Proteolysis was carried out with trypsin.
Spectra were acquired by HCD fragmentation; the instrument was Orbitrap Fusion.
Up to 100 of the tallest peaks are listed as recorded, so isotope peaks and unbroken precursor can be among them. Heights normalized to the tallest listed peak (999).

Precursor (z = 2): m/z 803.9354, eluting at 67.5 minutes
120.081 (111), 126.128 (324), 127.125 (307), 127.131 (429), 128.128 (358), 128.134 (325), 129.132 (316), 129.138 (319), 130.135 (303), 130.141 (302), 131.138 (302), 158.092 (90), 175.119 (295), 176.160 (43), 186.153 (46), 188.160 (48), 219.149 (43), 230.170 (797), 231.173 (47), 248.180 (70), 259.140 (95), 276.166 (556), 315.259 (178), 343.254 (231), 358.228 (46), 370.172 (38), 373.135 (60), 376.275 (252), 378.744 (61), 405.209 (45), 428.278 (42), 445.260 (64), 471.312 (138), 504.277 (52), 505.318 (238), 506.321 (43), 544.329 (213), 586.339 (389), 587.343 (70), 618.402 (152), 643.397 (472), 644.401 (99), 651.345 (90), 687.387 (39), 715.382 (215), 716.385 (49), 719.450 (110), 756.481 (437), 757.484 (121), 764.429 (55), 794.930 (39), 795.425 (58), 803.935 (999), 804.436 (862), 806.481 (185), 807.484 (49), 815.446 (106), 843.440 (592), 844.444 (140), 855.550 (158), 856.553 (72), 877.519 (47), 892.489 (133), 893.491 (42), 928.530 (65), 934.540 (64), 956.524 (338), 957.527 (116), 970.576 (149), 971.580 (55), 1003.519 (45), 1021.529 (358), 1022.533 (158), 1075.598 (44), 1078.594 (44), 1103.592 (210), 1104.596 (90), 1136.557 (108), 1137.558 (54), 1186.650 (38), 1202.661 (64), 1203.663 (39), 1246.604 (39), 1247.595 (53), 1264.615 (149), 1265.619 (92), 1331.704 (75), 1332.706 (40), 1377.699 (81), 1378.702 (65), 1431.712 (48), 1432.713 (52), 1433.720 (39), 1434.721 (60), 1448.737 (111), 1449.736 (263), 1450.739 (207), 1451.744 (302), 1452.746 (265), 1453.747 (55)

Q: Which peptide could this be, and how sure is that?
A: (tmt)-LQDEQIFVETR
Reliability: 0.99

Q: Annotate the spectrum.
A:
  120.081 immonium F
  126.128 tag reporter
  127.125 tag reporter
  127.131 tag reporter
  128.128 tag reporter
  128.134 tag reporter
  129.132 tag reporter
  129.138 tag reporter
  130.135 tag reporter
  130.141 tag reporter
  131.138 tag reporter
  158.092 y1-NH3
  175.119 y1
  230.170 tag ion
  231.173 tag ion iso1
  259.140 y2-NH3
  276.166 y2
  315.259 a1
  343.254 b1
  373.135 int QDE
  405.209 y3
  471.312 b2
  504.277 y4
  586.339 b3
  587.343 b3 iso1
  651.345 y5
  687.387 a4
  715.382 b4
  716.385 b4 iso1
  764.429 y6
  794.930 p-H2O^2
  795.425 p-NH3^2
  803.935 p^2
  804.436 p^2 iso1
  815.446 a5
  843.440 b5
  844.444 b5 iso1
  892.489 y7
  893.491 y7 iso1
  928.530 a6
  956.524 b6
  957.527 b6 iso1
  1003.519 y8-H2O
  1021.529 y8
  1022.533 y8 iso1
  1075.598 a7
  1103.592 b7
  1104.596 b7 iso1
  1136.557 y9
  1137.558 y9 iso1
  1202.661 b8
  1203.663 b8 iso1
  1246.604 y10-H2O
  1247.595 y10-NH3
  1264.615 y10
  1265.619 y10 iso1
  1331.704 b9
  1332.706 b9 iso1